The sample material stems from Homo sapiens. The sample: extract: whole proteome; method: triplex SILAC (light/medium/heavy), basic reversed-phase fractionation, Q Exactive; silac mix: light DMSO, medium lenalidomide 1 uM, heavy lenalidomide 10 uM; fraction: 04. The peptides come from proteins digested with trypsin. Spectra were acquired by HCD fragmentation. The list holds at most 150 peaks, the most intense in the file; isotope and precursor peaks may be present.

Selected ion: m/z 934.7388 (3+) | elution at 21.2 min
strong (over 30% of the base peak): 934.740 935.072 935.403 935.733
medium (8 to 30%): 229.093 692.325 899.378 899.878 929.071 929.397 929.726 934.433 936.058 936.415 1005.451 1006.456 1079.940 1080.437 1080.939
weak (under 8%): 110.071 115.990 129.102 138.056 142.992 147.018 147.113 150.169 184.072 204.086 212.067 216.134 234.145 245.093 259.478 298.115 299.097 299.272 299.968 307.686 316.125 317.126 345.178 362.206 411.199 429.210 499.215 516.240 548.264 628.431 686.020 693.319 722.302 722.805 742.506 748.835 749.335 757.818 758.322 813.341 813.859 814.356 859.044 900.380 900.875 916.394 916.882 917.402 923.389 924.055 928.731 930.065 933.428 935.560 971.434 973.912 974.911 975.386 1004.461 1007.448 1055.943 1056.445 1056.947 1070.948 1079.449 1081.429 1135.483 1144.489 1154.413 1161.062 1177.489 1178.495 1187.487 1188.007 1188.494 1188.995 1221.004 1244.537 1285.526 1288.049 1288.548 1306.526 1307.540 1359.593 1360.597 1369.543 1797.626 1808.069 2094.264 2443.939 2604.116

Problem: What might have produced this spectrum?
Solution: NNSLSKPDDSTEAHEGDPTN(deam)GSGEQSK (0.99)

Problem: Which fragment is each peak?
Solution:
147.113  y1
234.145  y2
362.206  y3
548.264  y5
692.325  y7
1005.451  y10
1177.489  y12
1306.526  y13
722.302  y14++
757.818  y15++
916.394  y18++
973.912  y19++
1079.940  y21++
1187.487  y23++
229.093  b2
316.125  b3
429.210  b4
516.240  b5
971.434  b9
1359.593  b13
748.835  b14++
813.341  b15++
899.378  b17++
1055.943  b20++
1221.004  b24++
129.102  y1-H2O
216.134  y2-H2O
345.178  y3-NH3
1070.948  y21-H2O++
1135.483  y22-NH3++
212.067  b2-NH3
298.115  b3-H2O
299.097  b3-NH3
411.199  b4-H2O
499.215  b5-NH3
928.731  prec-H2O+++
929.071  prec-NH3+++
934.740  prec+++
110.071  imm. H
317.126  b3 M+1
722.805  y14++ M+1
749.335  b14++ M+1
758.322  y15++ M+1
899.878  b17++ M+1
900.380  b17++ M+2
900.875  b17++ M+3
929.397  prec-NH3+++ M+1
929.726  prec-NH3+++ M+2
930.065  prec-NH3+++ M+3
935.072  prec+++ M+1
935.403  prec+++ M+2
935.733  prec+++ M+3
1006.456  y10 M+1
1056.445  b20++ M+1
1056.947  b20++ M+2
1080.437  y21++ M+1
1080.939  y21++ M+2
1178.495  y12 M+1
1307.540  y13 M+1